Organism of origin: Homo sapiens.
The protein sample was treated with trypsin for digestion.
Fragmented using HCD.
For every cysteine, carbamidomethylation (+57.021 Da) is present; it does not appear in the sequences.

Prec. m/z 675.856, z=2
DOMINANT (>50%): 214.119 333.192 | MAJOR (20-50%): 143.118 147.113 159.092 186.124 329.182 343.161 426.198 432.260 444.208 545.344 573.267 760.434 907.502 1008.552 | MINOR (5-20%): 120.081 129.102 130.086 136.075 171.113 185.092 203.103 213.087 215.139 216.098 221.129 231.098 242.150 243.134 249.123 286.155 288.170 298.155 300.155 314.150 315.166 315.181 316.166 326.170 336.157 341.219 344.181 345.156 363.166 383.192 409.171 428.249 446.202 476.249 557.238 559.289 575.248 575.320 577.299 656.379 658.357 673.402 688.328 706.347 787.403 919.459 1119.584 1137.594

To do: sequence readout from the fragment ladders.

The precursor ion at m/z 675.856 carries charge 2+, so its neutral mass is 1349.697 Da.

Reading from the C-terminal end, the y series starts at water plus a proton (19.018):
y1 147.113: +128.095 = K
y2 333.192: +186.079 = W
y3 432.260: +99.068 = V
y4 545.344: +113.084 = L/I
y5 673.402: +128.058 = Q
y6 760.434: +87.032 = S
y7 907.502: +147.068 = F
y8 1008.552: +101.050 = T
y9 1137.594: +129.042 = E
Going from the last y ion to the whole peptide (MH+): 213.11 = tentatively G + R, or N + V, order unknown

b ions, from the N-terminus, starting at a proton (1.007):
b2 214.119: +213.112 = tentatively G + R, or N + V, order unknown
b3 343.161: +129.042 = E
b4 444.208: +101.047 = T
b(n) 919.459: +475.251 = residues not identified by this step
From the last b ion up to MH+ less water: 413.24 = residues not identified by this step

The steps fix (213.112 Da)ETFSQLVWK, where a mass stands for residues that they leave open. Mass does not tell L from I, so L stands for either.

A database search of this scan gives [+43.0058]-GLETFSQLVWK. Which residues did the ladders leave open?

[+43.0058]-GL accounts for the 213.112 gap (calc. 213.111).
Whole peptide: calculated 1349.698 Da, measured 1349.697.

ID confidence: 99%
Marked peaks: 120.081 [imm F]; 129.102 [y1-H2O]; 130.086 [y1-NH3]; 147.113 [y1]; 159.092 [imm W]; 186.124 [a2]; 203.103 [internal ET-CO]; 213.087 [internal ET-H2O]; 214.119 [b2]; 215.139 [internal LE-CO]; 216.098 [internal SQ]; 221.129 [internal TF-CO]; 231.098 [internal ET]; 242.150 [internal QL]; 243.134 [internal LE]; 249.123 [internal TF]; 286.155 [internal VW]; 315.166 [a3]; 315.181 [y2-H2O]; 316.166 [y2-NH3]; 326.170 [internal LET-H2O]; 329.182 [internal SQL]; 333.192 [y2]; 336.157 [internal TFS]; 341.219 [internal QLV]; 343.161 [b3]; 344.181 [internal LET]; 345.156 [internal FSQ-H2O]; 363.166 [internal FSQ]; 426.198 [b4-H2O]; 428.249 [internal SQLV]; 432.260 [y3]; 444.208 [b4]; 476.249 [internal FSQL]; 545.344 [y4]; 573.267 [b5-H2O]; 656.379 [y5-NH3]; 673.402 [y5]; 760.434 [y6]; 907.502 [y7]; 919.459 [b8]; 1008.552 [y8]; 1119.584 [y9-H2O]; 1137.594 [y9]